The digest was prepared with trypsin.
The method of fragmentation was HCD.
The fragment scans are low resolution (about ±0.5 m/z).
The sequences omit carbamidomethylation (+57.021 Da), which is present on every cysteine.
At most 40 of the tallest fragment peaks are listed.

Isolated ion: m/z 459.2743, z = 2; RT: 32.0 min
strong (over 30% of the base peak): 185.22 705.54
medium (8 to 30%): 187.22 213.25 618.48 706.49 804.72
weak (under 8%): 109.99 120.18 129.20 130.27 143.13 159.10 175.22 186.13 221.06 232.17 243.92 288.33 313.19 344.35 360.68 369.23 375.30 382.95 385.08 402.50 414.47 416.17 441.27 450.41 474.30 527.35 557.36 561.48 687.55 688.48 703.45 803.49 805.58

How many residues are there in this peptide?
It contains 9 residues.

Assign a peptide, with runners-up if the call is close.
{"LVSGSVTVR": "firm, 99%"}

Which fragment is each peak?
175.22 → y1+
185.22 → a2+
213.25 → b2+
375.30 → y3+
450.41 → prec-H2O++
561.48 → y5+
618.48 → y6+
687.55 → y7-H2O+
688.48 → y7-NH3+
705.54 → y7+
706.49 → y7+ iso1
804.72 → y8+
805.58 → y8+ iso1

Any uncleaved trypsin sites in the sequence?
Missed cleavages: none.